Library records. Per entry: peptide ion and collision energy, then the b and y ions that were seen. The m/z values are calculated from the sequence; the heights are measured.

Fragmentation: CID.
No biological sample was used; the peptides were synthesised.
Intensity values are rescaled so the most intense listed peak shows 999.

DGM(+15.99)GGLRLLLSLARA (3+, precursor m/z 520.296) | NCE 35
-----
• 630.3933 — 999 <y6>
• 465.2473 — 974 <b9^2+>
• 620.3984 — 662 <y12^2+>
• 317.1932 — 587 <y3>
• 430.2773 — 387 <y4>
• 565.3054 — 375 <b11^2+>
• 408.7053 — 337 <b8^2+>
• 621.8474 — 287 <b12^2+>
• 735.4165 — 250 <b14^2+>
• 591.8877 — 162 <y11^2+>
• 506.8349 — 150 <y9^2+>
• 816.4033 — 137 <b8>
• 929.4873 — 137 <b9>
• 315.7003 — 125 <y6^2+>
• 743.4774 — 125 <y7>
• 352.1632 — 112 <b7^2+>
• 320.0911 — 100 <b3>
• 657.3659 — 100 <b13^2+>
• 722.4269 — 100 <y14^2+>
• 434.1340 — 87 <b5>
• 547.2181 — 75 <b6>
• 703.3192 — 75 <b7>
• 246.1561 — 62 <y2>
• 377.1125 — 62 <b4>
• 856.5615 — 62 <y8>
• 563.3770 — 50 <y10^2+>
• 259.1583 — 37 <y5^2+>
• 372.2423 — 37 <y7^2+>
• 428.7844 — 37 <y8^2+>
• 517.3093 — 37 <y5>
• 693.9161 — 37 <y13^2+>
• 173.0557 — 25 <b2>
-----

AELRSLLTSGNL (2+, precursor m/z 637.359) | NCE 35
-----
• 571.8118 — 999 <b11^2+>
• 783.4723 — 809 <b7>
• 884.5200 — 500 <b8>
• 491.2460 — 410 <y5>
• 604.3301 — 280 <y6>
• 670.3882 — 230 <b6>
• 971.5520 — 190 <b9>
• 390.1983 — 150 <y4>
• 804.4462 — 150 <y8>
• 1028.5735 — 150 <b10>
• 537.3193 — 140 <y10^2+>
• 601.8406 — 130 <y11^2+>
• 470.2722 — 120 <b4>
• 514.7904 — 70 <b10^2+>
• 303.1663 — 60 <y3>
• 486.2797 — 60 <b9^2+>
• 557.3042 — 60 <b5>
• 717.4141 — 50 <y7>
• 246.1448 — 40 <y2>
• 960.5472 — 40 <y9>
• 1073.6313 — 40 <y10>
• 1142.6165 — 30 <b11>
• 201.0870 — 20 <b2>
• 442.7636 — 20 <b8^2+>
• 314.1711 — 10 <b3>
• 392.2398 — 10 <b7^2+>
-----

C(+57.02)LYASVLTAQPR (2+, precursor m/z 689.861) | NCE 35
-----
• 572.3151 — 999 <y5>
• 400.2303 — 859 <y3>
• 272.1717 — 639 <y2>
• 471.2674 — 629 <y4>
• 871.4996 — 529 <y8>
• 1107.5503 — 529 <b10>
• 942.5367 — 470 <y9>
• 685.3992 — 460 <y6>
• 1105.6000 — 460 <y10>
• 437.1853 — 450 <b3>
• 807.4069 — 420 <b7>
• 979.4918 — 320 <b9>
• 784.4676 — 310 <y7>
• 508.2224 — 270 <b4>
• 908.4546 — 240 <b8>
• 274.1220 — 180 <b2>
• 595.2545 — 140 <b5>
• 553.3036 — 50 <y10^2+>
• 694.3229 — 20 <b6>
• 343.2032 — 10 <y6^2+>
• 436.2534 — 10 <y8^2+>
• 1204.6030 — 10 <b11>
-----

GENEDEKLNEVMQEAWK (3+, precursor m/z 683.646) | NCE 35
-----
• 792.3709 — 999 <y6>
• 674.2264 — 809 <b6>
• 931.9331 — 639 <y15^2+>
• 661.3304 — 460 <y5>
• 810.3903 — 460 <y13^2+>
• 579.7491 — 370 <b10^2+>
• 891.4393 — 370 <y7>
• 858.8727 — 350 <b15^2+>
• 629.2833 — 330 <b11^2+>
• 951.9124 — 310 <b16^2+>
• 533.2719 — 190 <y4>
• 333.1921 — 150 <y2>
• 396.6891 — 150 <y6^2+>
• 874.9116 — 140 <y14^2+>
• 915.4054 — 140 <b8>
• 1158.4910 — 140 <b10>
• 567.7661 — 120 <y9^2+>
• 515.2278 — 110 <b9^2+>
• 752.8768 — 110 <y12^2+>
• 1020.4819 — 110 <y8>
• 802.3214 — 100 <b7>
• 545.1838 — 80 <b5>
• 624.3081 — 80 <y10^2+>
• 758.8328 — 80 <b13^2+>
• 823.3541 — 70 <b14^2+>
• 404.2292 — 60 <y3>
• 430.1569 — 60 <b4>
• 446.2233 — 60 <y7^2+>
• 1257.5593 — 60 <b11>
• 1134.5248 — 50 <y9>
• 301.1143 — 40 <b3>
• 458.2064 — 40 <b8^2+>
• 1029.4484 — 40 <b9>
• 331.1689 — 30 <y5^2+>
• 510.7446 — 30 <y8^2+>
• 694.8035 — 30 <b12^2+>
• 996.4544 — 30 <y16^2+>
• 401.6643 — 20 <b7^2+>
• 1388.5999 — 10 <b12>
-----

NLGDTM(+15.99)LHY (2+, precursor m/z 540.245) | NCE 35
-----
• 852.3557 — 999 <y7>
• 449.7080 — 270 <b8^2+>
• 228.1343 — 243 <b2>
• 483.2235 — 162 <y8^2+>
• 319.1401 — 108 <y2>
• 680.3073 — 81 <y5>
• 795.3342 — 81 <y6>
• 898.4088 — 81 <b8>
• 182.0812 — 54 <y1>
• 400.1827 — 54 <b4>
• 432.2242 — 54 <y3>
• 761.3498 — 54 <b7>
• 579.2595 — 27 <y4>
-----

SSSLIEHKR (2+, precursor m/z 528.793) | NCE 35
-----
• 441.7376 — 999 <b8^2+>
• 569.3154 — 939 <y4>
• 682.3995 — 879 <y5>
• 440.2728 — 559 <y3>
• 882.5156 — 549 <y7>
• 485.2774 — 350 <y8^2+>
• 398.2454 — 270 <y6^2+>
• 795.4835 — 220 <y6>
• 175.1190 — 210 <y1>
• 303.2139 — 150 <y2>
• 375.1874 — 150 <b4>
• 754.3730 — 130 <b7>
• 488.2715 — 120 <b5>
• 341.7034 — 100 <y5^2+>
• 262.1034 — 80 <b3>
• 617.3141 — 60 <b6>
• 285.1613 — 30 <y4^2+>
• 377.6901 — 20 <b7^2+>
• 969.5476 — 20 <y8>
-----

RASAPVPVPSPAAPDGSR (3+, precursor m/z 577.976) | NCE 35
-----
• 477.7356 — 999 <y10^2+>
• 778.4570 — 719 <b8>
• 779.4046 — 310 <b17^2+>
• 340.1979 — 260 <b7^2+>
• 954.4639 — 260 <y10>
• 389.7321 — 240 <b8^2+>
• 386.2146 — 150 <b4>
• 770.3792 — 90 <y8>
• 582.3358 — 80 <b6>
• 481.7745 — 60 <b10^2+>
• 531.2521 — 50 <y5>
• 601.3380 — 50 <b13^2+>
• 438.2585 — 30 <b9^2+>
• 602.2892 — 30 <y6>
• 962.5418 — 30 <b10>
• 483.2674 — 20 <b5>
• 565.8195 — 20 <b12^2+>
• 857.4112 — 20 <y9>
• 434.1994 — 10 <y4>
• 673.3264 — 10 <y7>
-----

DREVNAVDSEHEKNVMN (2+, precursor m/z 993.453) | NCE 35
-----
• 927.4260 — 999 <b16^2+>
• 899.4218 — 629 <b8>
• 861.9057 — 490 <b15^2+>
• 935.9392 — 320 <y16^2+>
• 1087.4836 — 270 <y9>
• 784.3948 — 240 <b7>
• 1115.4963 — 220 <b10>
• 1381.5979 — 190 <b12>
• 1252.5553 — 170 <b11>
• 755.3500 — 130 <b13^2+>
• 871.4091 — 120 <y7>
• 812.3715 — 110 <b14^2+>
• 691.3026 — 90 <b12^2+>
• 605.3076 — 70 <y5>
• 1202.5106 — 70 <y10>
• 1509.6929 — 60 <b13>
• 685.3264 — 50 <b6>
• 614.2892 — 40 <b5>
• 626.7812 — 40 <b11^2+>
• 734.3502 — 40 <y6>
• 500.2463 — 30 <b4>
• 986.4537 — 30 <b9>
• 401.1779 — 20 <b3>
• 686.8117 — 20 <y12^2+>
• 1301.5791 — 20 <y11>
• 1372.6162 — 20 <y12>
• 1000.4517 — 10 <y8>
• 1486.6591 — 10 <y13>
• 1585.7275 — 10 <y14>
-----

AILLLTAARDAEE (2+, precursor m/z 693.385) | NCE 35
-----
• 619.2682 — 999 <y5>
• 1109.6677 — 619 <b11>
• 923.6036 — 470 <b9>
• 555.3375 — 410 <b11^2+>
• 1238.7103 — 380 <b12>
• 862.3901 — 320 <y8>
• 761.3424 — 210 <y7>
• 767.5026 — 210 <b8>
• 524.3807 — 190 <b5>
• 519.8190 — 170 <b10^2+>
• 625.4283 — 170 <b6>
• 411.2966 — 160 <b4>
• 1038.6306 — 160 <b10>
• 975.4742 — 140 <y9>
• 463.1671 — 130 <y4>
• 298.2125 — 110 <b3>
• 277.1030 — 100 <y2>
• 601.3248 — 100 <y11^2+>
• 1088.5582 — 40 <y10>
• 1201.6423 — 30 <y11>
• 348.1401 — 20 <y3>
• 381.1748 — 20 <y7^2+>
• 462.3055 — 20 <b9^2+>
• 488.2407 — 20 <y9^2+>
• 696.4655 — 20 <b7>
• 431.6987 — 10 <y8^2+>
-----